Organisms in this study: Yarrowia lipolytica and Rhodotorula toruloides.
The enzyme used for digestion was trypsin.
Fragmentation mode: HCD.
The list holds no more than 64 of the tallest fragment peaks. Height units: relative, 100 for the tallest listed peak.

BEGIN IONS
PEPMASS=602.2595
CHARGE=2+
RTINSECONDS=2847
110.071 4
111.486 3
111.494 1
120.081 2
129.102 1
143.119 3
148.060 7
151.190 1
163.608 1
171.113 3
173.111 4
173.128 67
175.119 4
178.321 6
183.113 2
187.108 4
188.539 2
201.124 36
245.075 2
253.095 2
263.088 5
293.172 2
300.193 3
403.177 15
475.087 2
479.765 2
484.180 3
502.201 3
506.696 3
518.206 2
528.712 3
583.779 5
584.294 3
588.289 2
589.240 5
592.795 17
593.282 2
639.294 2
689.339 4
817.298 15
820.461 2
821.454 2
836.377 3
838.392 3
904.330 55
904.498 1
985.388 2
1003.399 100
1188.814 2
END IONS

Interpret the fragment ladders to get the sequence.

The 2+ precursor at m/z 602.2595 corresponds to a neutral mass of 1202.504 Da.

With water plus a proton (19.018) as the starting point, the y ladder from the C-terminus reads:
y1 175.119: +156.101 = R
y2 403.177: +228.058 = C(+125.05)
y3 518.206: +115.029 = D
y4 589.240: +71.034 = A
y5 817.298: +228.058 = C(+125.05)
y6 904.330: +87.032 = S
y7 1003.399: +99.069 = V
Mass difference, last y ion to MH+: 200.11 = perhaps L/I + S, or T + V (order unknown)

b-ion series, N-terminus onward, starting at 1.007 (a proton):
b2 201.124: +200.117 = perhaps L/I + S, or T + V (order unknown)
b3 300.193: +99.069 = V

Combined: [200.117 Da]VSC[Nethylmaleimide]ADC[Nethylmaleimide]R. These steps give only the mass of each gap.

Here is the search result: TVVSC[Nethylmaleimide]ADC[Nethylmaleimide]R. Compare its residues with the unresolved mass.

200.117 = TV (calculated 200.116)
The whole peptide comes to 1202.506 Da, against 1202.504 measured.

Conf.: 0.99
Labelled peaks:
173.128	a2
175.119	y1
183.113	b2-H2O
187.108	VS internal
201.124	b2
300.193	b3
403.177	y2
502.201	y7^2
518.206	y3
589.240	y4
817.298	y5
904.330	y6
985.388	y7-H2O
1003.399	y7